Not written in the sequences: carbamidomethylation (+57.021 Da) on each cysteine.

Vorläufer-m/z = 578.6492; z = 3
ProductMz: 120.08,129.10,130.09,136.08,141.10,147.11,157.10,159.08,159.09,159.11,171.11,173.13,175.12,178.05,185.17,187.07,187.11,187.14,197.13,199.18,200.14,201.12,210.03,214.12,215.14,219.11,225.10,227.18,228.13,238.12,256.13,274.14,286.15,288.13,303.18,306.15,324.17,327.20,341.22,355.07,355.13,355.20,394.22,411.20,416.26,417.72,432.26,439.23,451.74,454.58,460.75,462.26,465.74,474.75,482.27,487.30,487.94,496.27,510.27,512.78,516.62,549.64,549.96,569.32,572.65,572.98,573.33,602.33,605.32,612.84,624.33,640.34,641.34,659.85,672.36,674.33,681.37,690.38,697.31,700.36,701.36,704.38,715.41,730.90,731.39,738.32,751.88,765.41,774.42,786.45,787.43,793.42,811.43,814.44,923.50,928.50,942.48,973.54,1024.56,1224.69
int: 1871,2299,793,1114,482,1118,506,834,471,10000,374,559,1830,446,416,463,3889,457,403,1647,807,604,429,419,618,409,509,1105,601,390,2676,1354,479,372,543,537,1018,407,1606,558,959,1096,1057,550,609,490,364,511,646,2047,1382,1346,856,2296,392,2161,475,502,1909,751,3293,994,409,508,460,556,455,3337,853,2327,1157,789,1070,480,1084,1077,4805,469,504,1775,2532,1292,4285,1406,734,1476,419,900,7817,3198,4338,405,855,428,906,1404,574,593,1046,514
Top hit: SVSVHSLTHAIDAIQR
Posterior probability: 0.99
Monoisotopic mass: 1732.9220 Da
Precursor error: +2.2 ppm
Bond coverage: 15 of 15
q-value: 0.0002
Protein match: glucuronosyltransferase (WBGene00114906, A0A2A6CIW2)
Protein positions: 422-437
Taxon: Pristionchus pacificus
Measured neutral mass: 1732.926 Da
Interpreted peaks:
175.12 → y1
303.18 → y2
416.26 → y3
487.30 → y4
602.33 → y5
715.41 → y6
786.45 → y7
923.50 → y8
462.26 → y8++
1024.56 → y9
512.78 → y9++
569.32 → y10++
612.84 → y11++
681.37 → y12++
730.90 → y13++
774.42 → y14++
516.62 → y14+++
549.64 → y15+++
187.11 → b2
274.14 → b3
510.27 → b5
811.43 → b8
474.75 → b9++
624.33 → b12++
659.85 → b13++
286.15 → y2-NH3
672.36 → y12-H2O++
765.41 → y14-H2O++
256.13 → b3-H2O
355.20 → b4-H2O
793.42 → b8-H2O
465.74 → b9-H2O++
159.11 → a2
482.27 → a5
572.65 → prec-H2O+++
572.98 → prec-NH3+++
159.08 → internal DA-CO
173.13 → internal SL-CO
187.07 → internal DA
187.14 → internal LT-CO
197.13 → internal LT-H2O
201.12 → internal SL
215.14 → internal LT
225.10 → internal HS
324.17 → internal SVH
411.20 → internal SVHS
439.23 → internal HSLT

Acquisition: The study's record names Caenorhabditis briggsae and Pristionchus pacificus. Experimental condition: material: whole animals (gravid adults); genotype: wild type; treatment: IgG control (rabbit IgG); time: adult; extract: immunoprecipitation. The proteins were cleaved with trypsin. Fragment spectra were generated by HCD and measured on Q Exactive Plus.